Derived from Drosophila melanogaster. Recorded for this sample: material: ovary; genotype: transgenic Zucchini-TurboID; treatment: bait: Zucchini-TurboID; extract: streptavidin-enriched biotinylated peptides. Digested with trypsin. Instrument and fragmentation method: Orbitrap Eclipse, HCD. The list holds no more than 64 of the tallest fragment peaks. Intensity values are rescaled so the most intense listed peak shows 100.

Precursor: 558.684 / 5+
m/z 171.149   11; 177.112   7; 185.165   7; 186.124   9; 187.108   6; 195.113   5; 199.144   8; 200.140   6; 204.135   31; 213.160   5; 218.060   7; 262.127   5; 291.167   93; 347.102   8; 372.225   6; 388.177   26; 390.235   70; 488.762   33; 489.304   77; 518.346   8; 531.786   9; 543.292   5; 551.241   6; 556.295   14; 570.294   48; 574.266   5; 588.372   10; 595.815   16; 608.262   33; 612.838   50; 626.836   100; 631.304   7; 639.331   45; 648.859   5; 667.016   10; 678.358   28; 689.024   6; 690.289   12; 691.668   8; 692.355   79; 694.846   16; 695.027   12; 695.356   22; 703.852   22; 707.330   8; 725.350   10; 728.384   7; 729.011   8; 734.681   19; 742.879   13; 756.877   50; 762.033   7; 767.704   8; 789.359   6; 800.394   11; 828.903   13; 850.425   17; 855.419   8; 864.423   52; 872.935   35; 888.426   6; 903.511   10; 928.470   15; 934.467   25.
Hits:
  RAC[Carbamidomethyl]YGVLRYIMESGAKGC[Carbamidomethyl]EVVVSGK | 99%
Modifications: carbamidomethylation on C3 and carbamidomethylation on C18; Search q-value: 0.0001; Precursor neutral mass: 2788.384 Da
What each peak is:
* 171.149 = int. VV-28
* 185.165 = int. VL-28
* 186.124 = y(2)-18
* 187.108 = y(2)-17
* 199.144 = int. VV
* 200.140 = int. AK
* 204.135 = y(2)
* 213.160 = int. VL
* 218.060 = int. GC[Carbamidomethyl]
* 291.167 = y(3)
* 347.102 = int. GC[Carbamidomethyl]E
* 372.225 = y(4)-18
* 388.177 = b(3)
* 390.235 = y(4)
* 488.762 = b(8)^2+
* 489.304 = y(5)
* 531.786 = y(10)^2+
* 551.241 = b(4)
* 570.294 = b(9)^2+
* 588.372 = y(6)
* 595.815 = y(12)^2+
* 608.262 = b(5)
* 626.836 = b(10)^2+
* 639.331 = y(13)^2+
* 691.668 = b(18)^3+
* 692.355 = b(11)^2+
* 694.846 = y(14)-18^2+
* 695.027 = y(19)^3+
* 695.356 = y(19)^3+ 13C
* 703.852 = y(14)^2+
* 707.330 = b(6)
* 734.681 = b(19)^3+
* 756.877 = b(12)^2+
* 767.704 = b(20)^3+
* 800.394 = b(13)^2+
* 828.903 = b(14)^2+
* 855.419 = b(15)-18^2+
* 864.423 = b(15)^2+
* 928.470 = b(16)^2+
* 934.467 = y(9)